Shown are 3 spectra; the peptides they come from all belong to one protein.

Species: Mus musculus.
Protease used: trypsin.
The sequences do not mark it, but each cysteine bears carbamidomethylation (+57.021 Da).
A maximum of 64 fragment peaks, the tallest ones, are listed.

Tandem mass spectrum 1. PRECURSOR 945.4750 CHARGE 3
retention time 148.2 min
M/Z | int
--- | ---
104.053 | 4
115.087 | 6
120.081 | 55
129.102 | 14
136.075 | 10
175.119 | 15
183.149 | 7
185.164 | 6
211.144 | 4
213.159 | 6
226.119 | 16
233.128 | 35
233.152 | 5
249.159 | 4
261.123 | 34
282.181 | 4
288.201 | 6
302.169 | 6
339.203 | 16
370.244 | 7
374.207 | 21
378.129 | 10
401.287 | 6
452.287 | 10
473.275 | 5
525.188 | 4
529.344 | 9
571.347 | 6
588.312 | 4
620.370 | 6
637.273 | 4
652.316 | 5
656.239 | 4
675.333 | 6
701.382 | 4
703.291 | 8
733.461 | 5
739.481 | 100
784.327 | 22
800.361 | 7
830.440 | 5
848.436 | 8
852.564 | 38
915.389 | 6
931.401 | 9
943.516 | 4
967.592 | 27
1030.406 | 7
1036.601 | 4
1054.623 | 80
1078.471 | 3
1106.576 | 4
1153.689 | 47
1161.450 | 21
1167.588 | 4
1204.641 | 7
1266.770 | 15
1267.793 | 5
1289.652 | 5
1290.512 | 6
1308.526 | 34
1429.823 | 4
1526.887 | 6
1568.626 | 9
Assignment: DDFFKFDDMFPYLVSDIPIQLLR
Estimated confidence: 99%
Annotation:
104.053 → M immonium
120.081 → F immonium
136.075 → Y immonium
175.119 → y1
183.149 → internal-IP-CO
185.164 → internal-LV-CO
211.144 → internal-IP
213.159 → internal-LV
233.128 → internal-PY-CO
261.123 → internal-PY
288.201 → y2
339.203 → internal-PIQ
370.244 → y6(2+)
374.207 → internal-PYL
378.129 → b3
401.287 → y3
452.287 → internal-IPIQ
473.275 → internal-PYLV
529.344 → y4
675.333 → internal-PYLVSD
703.291 → b11(2+)
739.481 → y6
800.361 → b6
852.564 → y7
915.389 → b7
967.592 → y8
1030.406 → b8
1036.601 → y9-H2O
1054.623 → y9
1153.689 → y10
1161.450 → b9
1266.770 → y11
1290.512 → b10-H2O
1308.526 → b10
1429.823 → y12
1526.887 → y13
1568.626 → b12

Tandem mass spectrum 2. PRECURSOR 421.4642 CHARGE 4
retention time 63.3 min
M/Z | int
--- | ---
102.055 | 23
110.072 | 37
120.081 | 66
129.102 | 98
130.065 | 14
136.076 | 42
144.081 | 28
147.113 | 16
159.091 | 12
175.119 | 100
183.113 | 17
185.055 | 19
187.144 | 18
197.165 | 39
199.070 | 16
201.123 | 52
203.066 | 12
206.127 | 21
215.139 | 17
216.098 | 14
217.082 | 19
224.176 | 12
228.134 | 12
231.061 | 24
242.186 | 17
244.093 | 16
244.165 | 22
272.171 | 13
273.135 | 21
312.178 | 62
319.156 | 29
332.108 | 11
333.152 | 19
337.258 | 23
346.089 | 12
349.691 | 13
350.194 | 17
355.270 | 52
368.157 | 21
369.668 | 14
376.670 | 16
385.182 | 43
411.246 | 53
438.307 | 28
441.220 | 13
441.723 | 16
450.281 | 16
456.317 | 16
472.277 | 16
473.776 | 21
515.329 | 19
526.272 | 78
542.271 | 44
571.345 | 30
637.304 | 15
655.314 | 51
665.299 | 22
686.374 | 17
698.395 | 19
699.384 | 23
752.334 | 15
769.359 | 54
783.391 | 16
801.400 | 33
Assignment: KLLTDDDLNEDVHR
Estimated confidence: 99%
Annotation:
102.055 → E immonium
110.072 → H immonium
175.119 → y1
187.144 → internal-LT-CO
199.070 → internal-TD-H2O
203.066 → internal-DD-CO
206.127 → y3(2+)
215.139 → internal-LT
216.098 → internal-NE-CO
217.082 → internal-TD
224.176 → b2-H2O
228.134 → internal-LN
231.061 → internal-DD
242.186 → b2
244.093 → internal-NE
312.178 → y2
319.156 → y5-H2O(2+)
332.108 → internal-TDD
337.258 → b3-H2O
346.089 → internal-DDD
355.270 → b3
376.670 → y6-NH3(2+)
385.182 → y6(2+)
411.246 → y3
438.307 → b4-H2O
441.723 → y7(2+)
456.317 → b4
526.272 → y4
571.345 → b5
637.304 → y5-H2O
655.314 → y5
686.374 → b6
752.334 → y6-NH3
769.359 → y6
783.391 → b7-H2O
801.400 → b7

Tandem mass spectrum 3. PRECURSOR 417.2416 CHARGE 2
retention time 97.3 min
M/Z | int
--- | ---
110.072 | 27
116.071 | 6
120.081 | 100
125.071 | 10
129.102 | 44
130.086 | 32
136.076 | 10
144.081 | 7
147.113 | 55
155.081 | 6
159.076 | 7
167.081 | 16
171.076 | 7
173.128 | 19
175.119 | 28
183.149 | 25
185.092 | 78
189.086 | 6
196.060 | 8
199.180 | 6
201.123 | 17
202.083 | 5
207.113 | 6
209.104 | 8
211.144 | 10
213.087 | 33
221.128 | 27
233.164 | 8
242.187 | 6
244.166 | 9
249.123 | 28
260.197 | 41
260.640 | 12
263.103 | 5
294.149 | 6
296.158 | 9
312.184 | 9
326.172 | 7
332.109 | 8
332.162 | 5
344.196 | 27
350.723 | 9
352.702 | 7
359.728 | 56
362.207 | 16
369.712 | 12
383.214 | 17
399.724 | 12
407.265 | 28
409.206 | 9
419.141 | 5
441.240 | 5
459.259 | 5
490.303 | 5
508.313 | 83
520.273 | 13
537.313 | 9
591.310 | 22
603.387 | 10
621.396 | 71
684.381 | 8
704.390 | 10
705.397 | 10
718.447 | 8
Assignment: DPLTFLK
Estimated confidence: 99%
Annotation:
120.081 → F immonium
129.102 → y1-H2O
130.086 → y1-NH3
147.113 → y1
183.149 → internal-PL-CO
185.092 → a2
211.144 → internal-PL
213.087 → b2
221.128 → internal-TF-CO
242.187 → y2-H2O
249.123 → internal-TF
260.197 → y2
326.172 → b3
344.196 → internal-LTF-H2O
350.723 → y6-H2O(2+)
359.728 → y6(2+)
362.207 → internal-LTF
407.265 → y3
409.206 → b4-H2O
459.259 → internal-PLTF
490.303 → y4-H2O
508.313 → y4
603.387 → y5-H2O
621.396 → y5
718.447 → y6
Probably mixed in: LSTDDLNSLIAHAHR, charge 4, m/z 416.47; its peaks: y1 175.119, b2 201.123, y3 383.214, y4 520.273, y5 591.310, y6 704.390

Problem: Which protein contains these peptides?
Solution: Cytochrome P450 7B1 (Cyp7b1, Q60991).

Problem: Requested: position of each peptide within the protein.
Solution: DPLTFLK (63-69), KLLTDDDLNEDVHR (125-138), DDFFKFDDMFPYLVSDIPIQLLR (212-234).

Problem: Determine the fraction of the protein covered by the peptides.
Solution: 9%, that is 44 of 507 residues.